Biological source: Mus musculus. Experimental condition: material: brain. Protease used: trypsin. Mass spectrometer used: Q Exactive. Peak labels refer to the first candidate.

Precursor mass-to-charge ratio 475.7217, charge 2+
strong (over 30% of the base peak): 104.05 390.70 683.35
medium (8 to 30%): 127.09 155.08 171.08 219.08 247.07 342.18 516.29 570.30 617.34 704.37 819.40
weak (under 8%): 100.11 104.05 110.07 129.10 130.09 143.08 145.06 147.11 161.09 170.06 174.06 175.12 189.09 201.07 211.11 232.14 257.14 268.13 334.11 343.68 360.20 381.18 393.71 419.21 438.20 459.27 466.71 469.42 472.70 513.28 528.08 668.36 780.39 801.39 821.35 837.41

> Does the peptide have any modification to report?
No, none.

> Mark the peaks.
175.12,y1
232.14,y2
360.20,y3
459.27,y4
516.29,y5
617.34,y6
704.37,y7
819.40,y8
247.07,b2
334.11,b3
343.68,y7-H2O²⁺
801.39,y8-H2O
219.08,a2
466.71,precursor-H2O²⁺
342.18,internal GVQG
104.05,immonium M

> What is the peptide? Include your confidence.
1. MDSTGVQGR, probability 0.99

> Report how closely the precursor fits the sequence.
Referenced to the computed m/z of 475.7216, the error is +0.1 ppm.